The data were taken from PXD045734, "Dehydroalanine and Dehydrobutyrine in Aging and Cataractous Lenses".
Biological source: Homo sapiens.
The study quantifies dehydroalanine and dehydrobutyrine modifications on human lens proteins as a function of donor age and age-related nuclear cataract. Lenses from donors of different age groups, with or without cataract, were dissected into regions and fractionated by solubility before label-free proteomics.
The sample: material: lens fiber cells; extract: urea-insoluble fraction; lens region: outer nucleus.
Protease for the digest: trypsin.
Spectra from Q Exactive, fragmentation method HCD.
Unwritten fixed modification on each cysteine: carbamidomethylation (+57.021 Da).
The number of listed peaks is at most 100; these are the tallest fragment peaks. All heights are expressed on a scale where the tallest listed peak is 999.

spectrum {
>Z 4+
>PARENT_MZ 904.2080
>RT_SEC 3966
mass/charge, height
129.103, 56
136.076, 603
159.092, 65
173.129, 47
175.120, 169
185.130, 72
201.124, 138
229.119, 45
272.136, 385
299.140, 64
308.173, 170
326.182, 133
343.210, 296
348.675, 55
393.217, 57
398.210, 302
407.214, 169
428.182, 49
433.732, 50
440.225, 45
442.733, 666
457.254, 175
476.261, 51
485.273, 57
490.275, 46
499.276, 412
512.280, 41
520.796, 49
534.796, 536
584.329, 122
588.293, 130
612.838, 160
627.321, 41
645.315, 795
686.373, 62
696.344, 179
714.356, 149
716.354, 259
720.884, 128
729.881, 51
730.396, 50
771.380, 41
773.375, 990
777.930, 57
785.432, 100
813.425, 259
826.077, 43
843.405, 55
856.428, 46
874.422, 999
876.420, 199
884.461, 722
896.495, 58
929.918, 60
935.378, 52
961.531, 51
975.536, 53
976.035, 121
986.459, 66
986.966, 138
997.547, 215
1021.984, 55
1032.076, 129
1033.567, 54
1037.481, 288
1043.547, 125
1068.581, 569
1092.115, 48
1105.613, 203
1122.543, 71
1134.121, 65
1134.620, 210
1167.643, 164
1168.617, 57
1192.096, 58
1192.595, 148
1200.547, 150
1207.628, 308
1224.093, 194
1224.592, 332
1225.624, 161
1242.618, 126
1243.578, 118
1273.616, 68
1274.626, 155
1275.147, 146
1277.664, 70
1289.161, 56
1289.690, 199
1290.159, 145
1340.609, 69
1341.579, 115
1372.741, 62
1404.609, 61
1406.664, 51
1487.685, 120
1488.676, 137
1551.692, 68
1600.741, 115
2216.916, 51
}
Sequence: RN(deam)GQLGSVALAVGFSLALGHLFGM(ox)YYTGAGMNPAR
Assignment confidence: very likely
Precursor mass error: +1.6 ppm | Matched intensity: 81% | Cleavages seen: 28 of 34 | Protein: Lens fiber major intrinsic protein (MIP, P30301) | Position in protein: 153-187 | Measured neutral mass: 3612.803 Da
Explained peaks: 175.120 is y1, 343.210 is y3, 457.254 is y4, 588.293 is y5, 645.315 is y6, 716.354 is y7, 773.375 is y8, 874.422 is y9, 1037.481 is y10, 1200.547 is y11, 1404.609 is y13, 1551.692 is y14, 929.918 is y17++, 986.459 is y18++, 1021.984 is y19++, 1224.093 is y23++, 1273.616 is y24++, 272.136 is b2, 627.321 is b6, 714.356 is b7, 813.425 is b8, 407.214 is b8++, 884.461 is b9, 442.733 is b9++, 997.547 is b10, 499.276 is b10++, 1068.581 is b11, 534.796 is b11++, 1167.643 is b12, 584.329 is b12++, 612.838 is b13++, 686.373 is b14++, 729.881 is b15++, 975.536 is b20++, 1032.076 is b21++, 1105.613 is b22++, 1134.121 is b23++, 1207.628 is b24++, 1289.161 is b25++, 326.182 is y3-NH3, 440.225 is y4-NH3, 1340.609 is y13-CH4SO, 1487.685 is y14-CH4SO, 1192.096 is y23-CH4SO++, 696.344 is b7-H2O, 348.675 is b7-H2O++, 398.210 is b8-H2O++, 433.732 is b9-H2O++, 490.275 is b10-H2O++, 720.884 is b15-H2O++, 777.930 is b16-NH3++, 785.432 is a8, 173.129 is internal SL-CO, 185.130 is internal AL, 201.124 is internal SL, 308.173 is internal LGH, 428.182 is internal YYT, 136.076 is Y immonium, 976.035 is b20++ 13C, 986.966 is y18++ 13C, 1192.595 is y23-CH4SO++ 13C, 1224.592 is y23++ 13C, 1488.676 is y14-CH4SO 13C